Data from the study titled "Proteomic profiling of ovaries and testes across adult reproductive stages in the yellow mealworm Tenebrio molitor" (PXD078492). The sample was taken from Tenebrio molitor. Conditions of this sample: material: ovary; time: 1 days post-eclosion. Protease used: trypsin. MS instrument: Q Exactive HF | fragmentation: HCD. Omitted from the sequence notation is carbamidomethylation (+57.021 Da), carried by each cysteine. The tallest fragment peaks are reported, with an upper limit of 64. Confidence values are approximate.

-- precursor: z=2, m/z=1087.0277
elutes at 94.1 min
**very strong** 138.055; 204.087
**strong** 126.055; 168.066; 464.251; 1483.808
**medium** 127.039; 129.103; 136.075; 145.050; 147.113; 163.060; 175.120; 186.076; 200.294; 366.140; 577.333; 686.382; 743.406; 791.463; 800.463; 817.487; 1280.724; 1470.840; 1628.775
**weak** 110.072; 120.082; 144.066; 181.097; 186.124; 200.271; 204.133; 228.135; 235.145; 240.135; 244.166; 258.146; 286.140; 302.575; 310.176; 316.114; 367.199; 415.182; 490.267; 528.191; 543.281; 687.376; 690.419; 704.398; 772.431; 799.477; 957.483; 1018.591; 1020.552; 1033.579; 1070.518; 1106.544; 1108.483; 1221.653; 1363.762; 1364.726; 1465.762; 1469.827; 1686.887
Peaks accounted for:
147.113	y1
204.133	y2
367.199	y3
464.251	y4
577.333	y5
690.419	y6
791.463	y7
1018.591	y9
490.267	b4
704.398	b6
817.487	b7
129.103	y1-H2O
186.124	y2-H2O
686.382	b6-H2O
687.376	b6-NH3
799.477	b7-H2O
800.463	b7-NH3
235.145	a2
138.055	HexNAc fragment
144.066	HexNAc fragment
168.066	HexNAc-2H2O
186.076	HexNAc-H2O
204.087	HexNAc
366.140	HexHexNAc
528.191	Hex2HexNAc
1280.724	Y0
1483.808	Y1
1686.887	Y2
228.135	NL internal
136.075	immonium Y
Interpretation: YVN(HexNAc2Hex3)LTLLPYGK (prob. 0.90)
Chemical formula: C96H153N15O41 | Matched intensity: 72% | Backbone bonds with an ion: 8 of 10 | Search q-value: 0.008 | Organism: Tenebrio molitor